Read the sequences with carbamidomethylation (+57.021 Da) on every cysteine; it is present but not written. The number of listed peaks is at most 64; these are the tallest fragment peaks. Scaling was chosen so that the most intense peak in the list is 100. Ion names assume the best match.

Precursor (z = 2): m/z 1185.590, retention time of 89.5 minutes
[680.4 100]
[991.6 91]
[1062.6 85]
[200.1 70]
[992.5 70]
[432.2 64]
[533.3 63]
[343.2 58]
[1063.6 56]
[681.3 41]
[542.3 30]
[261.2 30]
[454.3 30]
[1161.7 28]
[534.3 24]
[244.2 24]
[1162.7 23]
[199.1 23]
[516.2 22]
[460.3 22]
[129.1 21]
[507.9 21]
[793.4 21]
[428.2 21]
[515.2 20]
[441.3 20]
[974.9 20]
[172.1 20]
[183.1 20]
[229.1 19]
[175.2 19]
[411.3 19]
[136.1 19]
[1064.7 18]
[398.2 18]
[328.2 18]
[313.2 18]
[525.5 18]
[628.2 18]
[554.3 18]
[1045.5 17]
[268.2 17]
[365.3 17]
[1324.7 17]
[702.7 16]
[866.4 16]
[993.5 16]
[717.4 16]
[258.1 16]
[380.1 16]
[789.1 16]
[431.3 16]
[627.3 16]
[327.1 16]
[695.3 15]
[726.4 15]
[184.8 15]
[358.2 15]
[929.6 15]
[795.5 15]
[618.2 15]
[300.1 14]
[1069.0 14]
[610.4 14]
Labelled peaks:
261.2 → y2
432.2 → y4
533.3 → y5
680.4 → y6
793.4 → y7
991.6 → y9
1062.6 → y10
1161.7 → y11
1324.7 → y12
200.1 → b2
313.2 → b3
542.3 → b6
129.1 → y1-18
244.2 → y2-17
358.2 → y3-17
183.1 → b2-17
866.4 → b10-17
172.1 → a2
627.3 → a7
136.1 → imm. Y
534.3 → y5 13C
681.3 → y6 13C
992.5 → y9 13C
1063.6 → y10 13C
1162.7 → y11 13C
Hits:
* AQLGGDLNGGYYVAPTIFTGNNK (confidence 99%)
Modified residues: none; Elemental formula: C106H160N28O34; Matched intensity: 57%; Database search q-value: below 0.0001; Measured neutral mass: 2369.165 Da; Residues whose order the peaks leave open: A1-Q2, G4-D6, L7-Y11, P15-T16, G20-N21, N22-K23

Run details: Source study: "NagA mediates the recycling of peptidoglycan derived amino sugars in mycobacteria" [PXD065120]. The biological source of the sample is Mycolicibacterium smegmatis. The sample: material: whole cells; medium: Middlebrook 7H9; time: mid-exponential phase (OD600 0.8); genotype: wild type. Peptides were produced with trypsin as the protease. Measurements were performed with Orbitrap Fusion as the instrument. The fragment scans are low resolution (about ±0.5 m/z).